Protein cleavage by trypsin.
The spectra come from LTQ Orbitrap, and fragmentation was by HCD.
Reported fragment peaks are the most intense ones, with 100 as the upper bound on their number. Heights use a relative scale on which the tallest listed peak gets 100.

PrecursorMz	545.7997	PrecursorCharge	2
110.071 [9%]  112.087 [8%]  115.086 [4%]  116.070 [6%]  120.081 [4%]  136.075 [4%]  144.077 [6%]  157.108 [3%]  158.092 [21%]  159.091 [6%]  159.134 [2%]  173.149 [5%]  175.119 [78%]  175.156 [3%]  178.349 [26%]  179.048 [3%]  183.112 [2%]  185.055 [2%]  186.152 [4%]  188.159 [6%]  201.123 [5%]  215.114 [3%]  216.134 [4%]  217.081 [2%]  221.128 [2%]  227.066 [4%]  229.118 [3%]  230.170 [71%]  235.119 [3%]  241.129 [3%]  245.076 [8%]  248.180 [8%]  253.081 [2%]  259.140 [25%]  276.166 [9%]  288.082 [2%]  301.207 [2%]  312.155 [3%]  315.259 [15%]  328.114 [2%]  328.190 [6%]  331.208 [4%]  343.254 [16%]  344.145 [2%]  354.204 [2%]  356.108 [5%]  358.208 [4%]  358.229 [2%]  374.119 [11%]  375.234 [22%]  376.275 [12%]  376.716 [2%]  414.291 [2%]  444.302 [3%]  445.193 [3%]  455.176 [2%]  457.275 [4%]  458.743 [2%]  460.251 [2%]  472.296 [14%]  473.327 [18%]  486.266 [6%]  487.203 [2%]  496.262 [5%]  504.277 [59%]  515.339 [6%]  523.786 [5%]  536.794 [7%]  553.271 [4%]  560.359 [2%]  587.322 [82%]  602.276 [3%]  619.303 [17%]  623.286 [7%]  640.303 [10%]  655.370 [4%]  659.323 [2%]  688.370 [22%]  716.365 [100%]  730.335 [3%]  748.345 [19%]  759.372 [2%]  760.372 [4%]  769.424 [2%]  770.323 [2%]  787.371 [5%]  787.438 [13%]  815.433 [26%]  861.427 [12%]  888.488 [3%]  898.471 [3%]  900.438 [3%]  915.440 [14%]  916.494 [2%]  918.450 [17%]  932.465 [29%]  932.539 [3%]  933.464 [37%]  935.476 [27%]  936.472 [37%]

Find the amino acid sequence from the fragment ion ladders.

For precursor m/z 545.7997 and charge 2+: neutral mass 1089.585 Da.

Reading from the C-terminal end, the y series starts at water plus a proton (19.018):
y1 175.119: +156.101 = R
y2 276.166: +101.047 = T
y3 375.234: +99.068 = V
y4 504.277: +129.043 = E
y5 619.303: +115.026 = D
y6 748.345: +129.042 = E
The whole peptide (MH+) lies 342.25 above the last y ion, matching L/I with the terminal +229.16

b series, N-terminal end first, starting from the mass of a proton (1.007):
b1 343.254: +342.247 = L/I with the terminal +229.16
b2 472.296: +129.042 = E
b3 587.322: +115.026 = D
b4 716.365: +129.043 = E
b5 815.433: +99.068 = V
How far from the last b ion to MH+ minus water? 257.15 = a gap that could be R + T

The matched sequence, [TMT6plex]-IEDEVTR, has a theoretical mass of 1089.587 Da. The mass differences alone cannot distinguish L from I.

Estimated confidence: 0.90
Other possibilities: [TMT6plex]-LEDEVTR (prob. 0.05)
Ion assignments (best match): 112.087: R-NH3 immonium | 157.108: y1-H2O | 158.092: y1-NH3 | 175.119: y1 | 183.112: VT-H2O internal | 201.123: VT internal | 217.081: ED-CO internal | 227.066: ED-H2O internal | 229.118: EV internal | 230.170: cleaved tag | 245.076: ED internal | 259.140: y2-NH3 | 276.166: y2 | 315.259: a1 | 343.254: b1 | 344.145: DEV internal | 356.108: EDE-H2O internal | 358.208: y3-NH3 | 374.119: EDE internal | 375.234: y3 | 444.302: a2 | 445.193: DEVT internal | 472.296: b2 | 486.266: y4-H2O | 504.277: y4 | 536.794: precursor-H2O++ | 587.322: b3 | 602.276: y5-NH3 | 619.303: y5 | 688.370: a4 | 716.365: b4 | 730.335: y6-H2O | 748.345: y6 | 787.438: a5 | 815.433: b5 | 898.471: b6-H2O